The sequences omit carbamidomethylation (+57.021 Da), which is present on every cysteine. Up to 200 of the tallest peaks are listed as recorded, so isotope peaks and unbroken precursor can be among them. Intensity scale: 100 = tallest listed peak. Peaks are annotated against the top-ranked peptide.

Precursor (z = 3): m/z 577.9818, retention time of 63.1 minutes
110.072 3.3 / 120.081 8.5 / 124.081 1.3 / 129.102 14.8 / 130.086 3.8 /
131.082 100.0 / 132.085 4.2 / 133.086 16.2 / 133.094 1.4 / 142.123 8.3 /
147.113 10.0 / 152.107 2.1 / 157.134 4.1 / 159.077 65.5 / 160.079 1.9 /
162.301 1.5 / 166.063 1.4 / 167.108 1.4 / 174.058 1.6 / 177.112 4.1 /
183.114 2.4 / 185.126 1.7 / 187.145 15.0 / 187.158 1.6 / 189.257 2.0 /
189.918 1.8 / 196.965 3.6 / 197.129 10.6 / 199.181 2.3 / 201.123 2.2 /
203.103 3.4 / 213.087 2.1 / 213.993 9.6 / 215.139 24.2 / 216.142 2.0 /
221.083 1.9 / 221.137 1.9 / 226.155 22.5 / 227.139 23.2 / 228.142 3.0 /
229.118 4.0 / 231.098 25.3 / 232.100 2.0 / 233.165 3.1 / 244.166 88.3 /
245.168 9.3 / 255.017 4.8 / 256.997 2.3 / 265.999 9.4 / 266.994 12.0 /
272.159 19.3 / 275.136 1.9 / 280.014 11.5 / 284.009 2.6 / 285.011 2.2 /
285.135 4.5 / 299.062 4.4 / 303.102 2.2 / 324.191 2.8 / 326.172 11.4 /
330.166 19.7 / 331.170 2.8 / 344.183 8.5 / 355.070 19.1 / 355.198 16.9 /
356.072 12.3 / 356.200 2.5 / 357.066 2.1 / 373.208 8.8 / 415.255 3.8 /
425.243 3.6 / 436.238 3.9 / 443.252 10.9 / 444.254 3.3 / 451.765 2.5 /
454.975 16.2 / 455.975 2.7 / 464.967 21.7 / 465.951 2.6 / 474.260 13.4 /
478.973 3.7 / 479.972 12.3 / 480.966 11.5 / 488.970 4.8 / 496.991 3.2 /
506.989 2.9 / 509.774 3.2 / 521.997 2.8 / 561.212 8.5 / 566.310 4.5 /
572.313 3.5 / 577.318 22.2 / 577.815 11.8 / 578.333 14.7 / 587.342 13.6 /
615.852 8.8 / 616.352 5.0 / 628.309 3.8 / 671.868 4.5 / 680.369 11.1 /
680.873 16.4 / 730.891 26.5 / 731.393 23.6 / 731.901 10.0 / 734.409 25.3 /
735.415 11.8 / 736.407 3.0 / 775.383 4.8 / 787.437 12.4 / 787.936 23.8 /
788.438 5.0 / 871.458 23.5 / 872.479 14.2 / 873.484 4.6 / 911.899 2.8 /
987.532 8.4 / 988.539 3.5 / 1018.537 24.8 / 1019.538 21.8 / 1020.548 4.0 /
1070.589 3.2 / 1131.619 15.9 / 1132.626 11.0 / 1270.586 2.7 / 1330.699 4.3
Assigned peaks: {"110.072": "immonium H", "120.081": "immonium F", "129.102": "y1-H2O", "130.086": "y1-NH3", "131.082": "a2", "132.085": "a2 isotope", "147.113": "y1", "159.077": "b2", "160.079": "b2 isotope", "187.145": "LT-CO internal", "197.129": "LT-H2O internal", "203.103": "TE-CO internal", "213.087": "TE-H2O internal", "215.139": "LT internal", "216.142": "LT internal isotope", "226.155": "y2-H2O", "227.139": "y2-NH3", "228.142": "y2-NH3 isotope", "229.118": "y4-NH3++", "231.098": "TE internal", "232.100": "TE internal isotope", "244.166": "y2", "245.168": "y2 isotope", "272.159": "b3", "285.135": "FH internal", "326.172": "LTE-H2O internal", "330.166": "TEV internal", "331.170": "TEV internal isotope", "344.183": "LTE internal", "355.198": "b4-H2O", "356.200": "b4-H2O isotope", "373.208": "b4", "436.238": "y7++", "443.252": "LTEV internal", "444.254": "LTEV internal isotope", "474.260": "y4", "509.774": "y8++", "566.310": "y9++", "572.313": "precursor-NH3+++", "587.342": "y5", "615.852": "y10++", "616.352": "y10++ isotope", "680.369": "b12++", "680.873": "b12++ isotope", "730.891": "y12++", "731.393": "y12++ isotope", "731.901": "y12++ 2nd isotope", "734.409": "y6", "735.415": "y6 isotope", "787.437": "y13++", "871.458": "y7", "1018.537": "y8", "1019.538": "y8 isotope", "1020.548": "y8 2nd isotope", "1131.619": "y9", "1132.626": "y9 isotope"}
Call: SALTEVLFHFLTEPK
Reliability: 99%
Formula: C82H126N18O23 | Monoisotopic mass: 1730.9243 Da | Source protein: COMM domain-containing protein 7 (COMMD7, Q86VX2) | Position in protein: 31-45 | Neutral mass: 1730.924 Da | Order not shown by the fragments: S1-A2

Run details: Derived from Homo sapiens. Fragmentation technique: HCD.